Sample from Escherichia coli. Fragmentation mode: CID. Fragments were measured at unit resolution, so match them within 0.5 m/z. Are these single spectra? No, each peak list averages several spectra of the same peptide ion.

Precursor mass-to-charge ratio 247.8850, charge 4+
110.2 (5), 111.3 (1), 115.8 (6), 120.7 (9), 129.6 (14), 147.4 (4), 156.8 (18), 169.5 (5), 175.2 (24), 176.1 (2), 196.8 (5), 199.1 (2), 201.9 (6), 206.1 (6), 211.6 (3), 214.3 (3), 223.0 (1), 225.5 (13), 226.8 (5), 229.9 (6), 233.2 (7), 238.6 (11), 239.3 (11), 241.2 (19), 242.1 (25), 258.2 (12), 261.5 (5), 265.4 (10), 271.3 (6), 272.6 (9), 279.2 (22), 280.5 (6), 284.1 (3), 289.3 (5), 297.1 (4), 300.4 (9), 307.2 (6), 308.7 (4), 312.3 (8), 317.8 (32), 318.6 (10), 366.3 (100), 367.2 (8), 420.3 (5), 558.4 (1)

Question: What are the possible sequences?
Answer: TRPGQHHR
Probability: 99%

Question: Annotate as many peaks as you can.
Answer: 175.2 (y1) | 312.3 (y2) | 156.8 (y2^2) | 225.5 (y3^2) | 289.3 (y4^2) | 317.8 (y5^2) | 366.3 (y6^2) | 258.2 (b2) | 129.6 (b2^2) | 272.6 (b7^3) | 241.2 (b2-NH3) | 110.2 (immonium H)

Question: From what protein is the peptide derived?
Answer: Probable quinol monooxygenase YgiN (ygiN, P0ADU2), residues 10 to 17.